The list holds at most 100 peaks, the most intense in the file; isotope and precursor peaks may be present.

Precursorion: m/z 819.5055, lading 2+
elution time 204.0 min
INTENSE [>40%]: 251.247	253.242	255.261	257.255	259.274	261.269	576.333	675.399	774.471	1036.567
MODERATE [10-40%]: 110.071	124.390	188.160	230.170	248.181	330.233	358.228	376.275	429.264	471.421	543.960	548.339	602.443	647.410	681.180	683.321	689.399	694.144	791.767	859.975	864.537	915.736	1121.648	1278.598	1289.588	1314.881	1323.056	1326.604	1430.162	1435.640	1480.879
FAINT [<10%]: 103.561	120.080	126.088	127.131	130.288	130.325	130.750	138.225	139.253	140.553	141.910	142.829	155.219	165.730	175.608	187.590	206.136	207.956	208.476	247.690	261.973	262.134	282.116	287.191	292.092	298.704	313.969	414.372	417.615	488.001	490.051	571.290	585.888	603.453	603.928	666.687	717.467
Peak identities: y1+ at 376.28 | y3+ at 602.44 | y4+ at 717.47 | y5+ at 864.54 | b1+ at 287.19 | b2+ at 358.23 | b3+ at 429.26 | b4+ at 576.33 | b5+ at 675.40 | b6+ at 774.47 | b8+ at 1036.57 | a2+ at 330.23 | a4+ at 548.34 | a5+ at 647.41 | imm(F) at 120.08 | cleaved tag at 230.17 | reporter ion at 127.13
Proposed sequence: [+229.1629]-GAAFVVFDIIK[+229.1629]
Posterior probability: 99%
Chemical formula: C74[13C]8H130N14[15N]2O18; Theoretical neutral mass: 1636.9958 Da; Explained intensity: 31%; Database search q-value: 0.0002; Measured neutral mass: 1636.996 Da; Stretches of unproven order: none

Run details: The origin of the sample is Mytilus galloprovincialis. Proteolysis: trypsin. Measurements were performed with LTQ Orbitrap Elite as the instrument.